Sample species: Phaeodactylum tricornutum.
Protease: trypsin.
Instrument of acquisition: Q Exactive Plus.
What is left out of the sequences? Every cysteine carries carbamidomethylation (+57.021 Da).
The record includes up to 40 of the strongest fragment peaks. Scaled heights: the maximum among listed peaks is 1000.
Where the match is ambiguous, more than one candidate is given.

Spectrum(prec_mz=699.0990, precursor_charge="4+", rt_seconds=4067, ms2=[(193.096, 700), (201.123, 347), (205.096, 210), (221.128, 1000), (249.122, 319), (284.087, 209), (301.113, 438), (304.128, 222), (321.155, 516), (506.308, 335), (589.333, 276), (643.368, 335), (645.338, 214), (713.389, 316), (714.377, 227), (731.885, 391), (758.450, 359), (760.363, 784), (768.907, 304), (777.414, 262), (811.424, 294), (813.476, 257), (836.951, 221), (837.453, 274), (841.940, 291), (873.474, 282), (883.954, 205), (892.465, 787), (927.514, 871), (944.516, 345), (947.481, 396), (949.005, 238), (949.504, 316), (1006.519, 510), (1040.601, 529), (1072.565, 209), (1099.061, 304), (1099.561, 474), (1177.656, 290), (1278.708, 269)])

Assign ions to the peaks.
| m/z | ion |
|---|---|
| 506.308 | y4 |
| 643.368 | y5 |
| 813.476 | y7 |
| 927.514 | y8 |
| 1040.601 | y9 |
| 1177.656 | y10 |
| 589.333 | y10²⁺ |
| 1278.708 | y11 |
| 713.389 | y12²⁺ |
| 777.414 | y13²⁺ |
| 841.940 | y14²⁺ |
| 892.465 | y15²⁺ |
| 949.005 | y16²⁺ |
| 1006.519 | y17²⁺ |
| 1099.061 | y19²⁺ |
| 768.907 | y13-NH3²⁺ |
| 883.954 | y15-NH3²⁺ |
| 205.096 | internal FG |
| 221.128 | internal TF-CO |
| 249.122 | internal TF |
| 301.113 | internal GQD |
| 949.504 | y16²⁺ isotope |
| 1099.561 | y19²⁺ isotope |

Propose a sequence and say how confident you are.
* GAGYTFGQDITEQFTHINGLHFIAR: 0.99

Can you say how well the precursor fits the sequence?
The calculated m/z is 699.0990, so the error is -0.1 ppm.

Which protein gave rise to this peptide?
Serine/threonine-protein phosphatase (PHATRDRAFT_bd800, B7S3I9), residues 213 to 237; the same sequence is also encoded elsewhere (other genes: 1).

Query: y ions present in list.
y4, y5, y7, y8, y9, y10, y11, y12, y13, y14, y15, y16, y17 and y19.